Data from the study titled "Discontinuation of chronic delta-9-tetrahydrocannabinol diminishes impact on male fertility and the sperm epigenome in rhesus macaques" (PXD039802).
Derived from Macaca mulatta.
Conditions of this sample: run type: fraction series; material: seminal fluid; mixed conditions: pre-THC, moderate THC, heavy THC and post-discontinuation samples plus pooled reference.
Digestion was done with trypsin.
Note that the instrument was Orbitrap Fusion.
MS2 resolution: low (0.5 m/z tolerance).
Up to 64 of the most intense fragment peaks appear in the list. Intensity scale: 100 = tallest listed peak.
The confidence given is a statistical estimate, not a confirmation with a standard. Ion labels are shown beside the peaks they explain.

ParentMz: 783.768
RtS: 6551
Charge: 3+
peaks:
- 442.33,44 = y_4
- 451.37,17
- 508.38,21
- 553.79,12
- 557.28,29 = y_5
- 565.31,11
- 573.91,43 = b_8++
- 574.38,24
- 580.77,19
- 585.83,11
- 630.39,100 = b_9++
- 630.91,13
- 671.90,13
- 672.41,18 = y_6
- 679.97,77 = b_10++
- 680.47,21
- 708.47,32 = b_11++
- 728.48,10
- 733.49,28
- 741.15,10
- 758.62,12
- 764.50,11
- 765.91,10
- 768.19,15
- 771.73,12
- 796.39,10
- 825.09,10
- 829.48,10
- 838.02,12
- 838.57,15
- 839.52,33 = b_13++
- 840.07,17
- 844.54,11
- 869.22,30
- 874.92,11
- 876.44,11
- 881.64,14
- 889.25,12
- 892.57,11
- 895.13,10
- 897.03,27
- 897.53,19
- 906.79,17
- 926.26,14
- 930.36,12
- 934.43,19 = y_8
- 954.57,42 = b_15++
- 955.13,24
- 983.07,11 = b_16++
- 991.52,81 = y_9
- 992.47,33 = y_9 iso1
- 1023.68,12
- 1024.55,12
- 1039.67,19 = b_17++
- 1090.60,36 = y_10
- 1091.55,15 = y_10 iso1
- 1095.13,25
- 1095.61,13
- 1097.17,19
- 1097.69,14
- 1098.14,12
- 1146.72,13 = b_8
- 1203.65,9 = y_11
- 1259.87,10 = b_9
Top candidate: [TMTpro]-RPFGISALIVGFDDDGIPR
Conf.: secure, 99%
Molecular formula: C101[13C]7H170N26[15N]2O30
Monoisotopic mass: 2348.2813 Da
Backbone bonds with an ion: 9 of 18
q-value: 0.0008
Precursor neutral mass: 2348.282 Da